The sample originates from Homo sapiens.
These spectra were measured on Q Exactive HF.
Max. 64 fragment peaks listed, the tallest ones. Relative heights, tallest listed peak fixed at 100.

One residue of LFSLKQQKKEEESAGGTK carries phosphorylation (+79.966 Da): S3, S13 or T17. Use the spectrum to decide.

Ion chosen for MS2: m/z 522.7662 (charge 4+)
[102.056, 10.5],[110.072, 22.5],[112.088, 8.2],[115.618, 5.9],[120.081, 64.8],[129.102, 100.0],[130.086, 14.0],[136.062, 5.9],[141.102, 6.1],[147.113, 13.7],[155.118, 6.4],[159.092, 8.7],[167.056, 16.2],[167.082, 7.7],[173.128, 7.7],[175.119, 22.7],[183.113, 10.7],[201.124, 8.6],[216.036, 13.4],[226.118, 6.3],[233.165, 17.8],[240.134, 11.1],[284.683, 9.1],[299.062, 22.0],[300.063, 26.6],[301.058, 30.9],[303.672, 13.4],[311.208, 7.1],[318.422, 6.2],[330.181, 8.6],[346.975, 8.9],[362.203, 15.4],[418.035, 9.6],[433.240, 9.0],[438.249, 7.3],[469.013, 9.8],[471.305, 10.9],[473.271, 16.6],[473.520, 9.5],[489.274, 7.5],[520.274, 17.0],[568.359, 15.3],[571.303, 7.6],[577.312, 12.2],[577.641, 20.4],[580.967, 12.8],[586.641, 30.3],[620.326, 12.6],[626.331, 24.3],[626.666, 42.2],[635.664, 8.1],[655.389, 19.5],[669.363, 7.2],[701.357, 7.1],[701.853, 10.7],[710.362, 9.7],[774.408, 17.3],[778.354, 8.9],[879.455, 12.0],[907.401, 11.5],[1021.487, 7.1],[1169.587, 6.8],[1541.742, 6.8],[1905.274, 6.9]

Ion evidence (y6 at 520.274, y14^2 at 774.408 and y9 at 907.401) fits S3, not S13. It is S3, and not T17, that fits y4 at 362.203, y6 at 520.274 and y14^2 at 774.408. Result: site S3, LFS[Phospho]LKQQKKEEESAGGTK.

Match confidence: 0.98
Fragment ions:
129.102,y1-18
120.081,F immonium
233.165,a2
774.408,y14^2
520.274,y6
362.203,y4
130.086,y1-17
147.113,y1
907.401,y9
701.853,y13-17^2
102.056,E immonium
710.362,y13^2
433.240,y5
778.354,y8
330.181,b3-98
701.357,y13-18^2